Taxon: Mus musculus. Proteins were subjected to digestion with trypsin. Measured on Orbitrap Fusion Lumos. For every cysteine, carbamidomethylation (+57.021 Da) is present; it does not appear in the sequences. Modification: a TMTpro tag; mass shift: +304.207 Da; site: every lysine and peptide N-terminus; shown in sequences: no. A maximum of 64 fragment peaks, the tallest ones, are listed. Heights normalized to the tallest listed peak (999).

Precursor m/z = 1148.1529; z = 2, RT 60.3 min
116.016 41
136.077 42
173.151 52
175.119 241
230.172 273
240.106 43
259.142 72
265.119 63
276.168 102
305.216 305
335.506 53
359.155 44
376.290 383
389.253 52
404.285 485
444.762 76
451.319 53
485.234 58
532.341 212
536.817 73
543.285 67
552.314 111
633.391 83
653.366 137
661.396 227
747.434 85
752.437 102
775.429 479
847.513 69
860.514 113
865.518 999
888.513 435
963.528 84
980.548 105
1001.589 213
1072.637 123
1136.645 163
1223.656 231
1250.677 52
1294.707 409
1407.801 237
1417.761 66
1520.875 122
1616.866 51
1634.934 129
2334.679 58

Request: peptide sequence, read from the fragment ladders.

Precursor m/z 1148.1529, charge 2+, neutral mass 2294.291 Da.

Start at 19.018 (water plus a proton) and follow the y series from the C-terminus:
y1 175.119: +156.101 = R
y2 276.168: +101.049 = T
y3 389.253: +113.085 = L/I
y4 552.314: +163.061 = Y
y5 653.366: +101.052 = T
y6 752.437: +99.071 = V
y7 865.518: +113.081 = L/I
y8 980.548: +115.030 = D
y? 1136.645: +156.097 = a gap, perhaps R, or G + V
y? 1294.707: +158.062 = a gap, perhaps A + S, or G + T
y? 1407.801: +113.094 = L/I
y? 1520.875: +113.074 = L/I
y? 1634.934: +114.059 = N
What is left from the last y ion to MH+: 660.36 = a gap, left open

b-ion ladder, read starting at the N-terminus, from a single proton (1.007):
b1 404.285: +403.278 = V with the terminal +304.21
b2 532.341: +128.056 = Q
b3 661.396: +129.055 = E
b4 775.429: +114.033 = N
b5 888.513: +113.084 = L/I
b6 1001.589: +113.076 = L/I
b7 1072.637: +71.048 = A

Joining the ladders at b 1072.637 and y 1136.645: 87.02 = S

Together the steps give VQENLLAS[156.097]DLVTYLTR, with each open stretch written as its mass. Read L as L or I.

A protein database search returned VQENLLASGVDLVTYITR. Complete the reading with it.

Gap 156.097 -> GV (156.090)
Whole peptide: calculated 2294.281 Da, measured 2294.291.

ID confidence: 0.99
Peak assignments:
ion	m/z
y(1)	175.119
y(2)	276.168
y(3)	389.253
y(4)	552.314
y(5)	653.366
y(6)	752.437
y(7)	865.518
y(8)	980.548
y(10)	1136.645
y(11)	1223.656
y(12)	1294.707
y(13)	1407.801
y(14)	1520.875
y(15)	1634.934
b(1)	404.285
b(2)	532.341
b(3)	661.396
b(4)	775.429
b(5)	888.513
b(6)	1001.589
b(7)	1072.637
y(2)-17	259.142
y(7)-18	847.513
y(8)-17	963.528
a(1)	376.290
a(3)	633.391
a(4)	747.434
a(5)	860.514
internal TY	265.119
internal SGVD	359.155
imm. Y	136.077
intact tag	305.216